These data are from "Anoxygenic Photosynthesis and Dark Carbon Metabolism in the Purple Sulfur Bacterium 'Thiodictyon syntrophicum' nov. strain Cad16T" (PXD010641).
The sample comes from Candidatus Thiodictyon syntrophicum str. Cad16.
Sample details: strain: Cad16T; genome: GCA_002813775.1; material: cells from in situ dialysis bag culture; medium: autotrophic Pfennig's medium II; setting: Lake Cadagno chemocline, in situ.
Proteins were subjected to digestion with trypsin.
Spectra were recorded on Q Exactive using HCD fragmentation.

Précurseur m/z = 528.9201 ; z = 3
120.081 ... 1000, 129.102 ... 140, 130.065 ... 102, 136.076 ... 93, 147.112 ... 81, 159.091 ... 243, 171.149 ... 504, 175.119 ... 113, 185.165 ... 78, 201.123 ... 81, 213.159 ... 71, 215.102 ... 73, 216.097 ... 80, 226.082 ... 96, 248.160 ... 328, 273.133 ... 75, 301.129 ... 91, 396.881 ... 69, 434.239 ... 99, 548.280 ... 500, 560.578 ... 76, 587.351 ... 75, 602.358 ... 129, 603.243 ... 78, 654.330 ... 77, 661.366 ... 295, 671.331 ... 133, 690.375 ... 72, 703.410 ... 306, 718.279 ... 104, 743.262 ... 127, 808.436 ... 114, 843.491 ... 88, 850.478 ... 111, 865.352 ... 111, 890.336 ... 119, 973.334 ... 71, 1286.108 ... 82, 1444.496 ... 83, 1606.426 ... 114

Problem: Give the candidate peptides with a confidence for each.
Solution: {"NEDRFDFINWTK": "very strong, 99%"}

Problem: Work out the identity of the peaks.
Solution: immonium F at 120.081; y4 at 548.280; y2 at 248.160; y5 at 661.366; immonium W at 159.091; y1-H2O at 129.102; y10^2+ at 671.331; y6 at 808.436; y3 at 434.239; b2-H2O at 226.082; int. NW at 301.129; y1 at 147.112; a2 at 216.097; int. NW-CO at 273.133

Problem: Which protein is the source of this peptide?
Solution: aconitate hydratase (THSYN_26575, A0A2K8UGA2), residues 145 to 156.